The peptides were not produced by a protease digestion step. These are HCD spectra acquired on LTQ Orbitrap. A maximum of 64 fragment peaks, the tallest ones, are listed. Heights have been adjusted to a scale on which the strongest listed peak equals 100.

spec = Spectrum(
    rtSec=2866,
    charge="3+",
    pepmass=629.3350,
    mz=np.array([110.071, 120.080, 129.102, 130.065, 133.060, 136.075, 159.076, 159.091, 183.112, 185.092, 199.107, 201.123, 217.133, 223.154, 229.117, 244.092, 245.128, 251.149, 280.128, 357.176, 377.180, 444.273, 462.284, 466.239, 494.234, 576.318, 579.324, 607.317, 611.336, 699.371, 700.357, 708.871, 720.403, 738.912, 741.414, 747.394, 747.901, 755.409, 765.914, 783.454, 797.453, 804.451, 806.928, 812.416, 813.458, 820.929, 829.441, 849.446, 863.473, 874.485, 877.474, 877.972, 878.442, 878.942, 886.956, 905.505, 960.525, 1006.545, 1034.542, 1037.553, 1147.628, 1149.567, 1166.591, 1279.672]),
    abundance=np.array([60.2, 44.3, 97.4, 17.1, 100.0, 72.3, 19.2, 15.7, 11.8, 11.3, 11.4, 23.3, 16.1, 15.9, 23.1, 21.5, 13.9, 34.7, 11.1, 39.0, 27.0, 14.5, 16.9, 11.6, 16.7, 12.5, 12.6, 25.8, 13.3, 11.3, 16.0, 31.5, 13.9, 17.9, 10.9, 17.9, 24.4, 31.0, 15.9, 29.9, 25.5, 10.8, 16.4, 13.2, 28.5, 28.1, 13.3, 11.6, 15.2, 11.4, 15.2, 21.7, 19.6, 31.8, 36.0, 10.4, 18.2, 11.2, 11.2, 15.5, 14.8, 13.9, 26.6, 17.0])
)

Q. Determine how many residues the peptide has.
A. 16 residues.

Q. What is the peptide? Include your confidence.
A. {"IDQLHLEYAKRAAPFN": "99%"}

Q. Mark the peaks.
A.
y1: 133.06
y2: 280.13
y3: 377.18
y8: 874.49
y9: 1037.55
y10: 1166.59
y11: 1279.67
y12^2: 708.87
y14^2: 829.44
y15^2: 886.96
b2: 229.12
b3: 357.18
b5: 607.32
b6: 720.40
b7: 849.45
b13^2: 755.41
b15^2: 877.47
y10-NH3: 1149.57
y12-NH3^2: 700.36
y14-NH3^2: 820.93
y15-NH3^2: 878.44
a2: 201.12
a5: 579.32
internal PF-CO: 217.13
internal LH-CO: 223.15
internal DQ: 244.09
internal PF: 245.13
internal LH: 251.15
internal DQLH: 494.23
H immonium: 110.07
F immonium: 120.08
Y immonium: 136.08
b15^2 iso1: 877.97
y15-NH3^2 iso1: 878.94

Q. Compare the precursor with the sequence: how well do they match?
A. Calculated m/z 629.3355 implies an error of -0.8 ppm.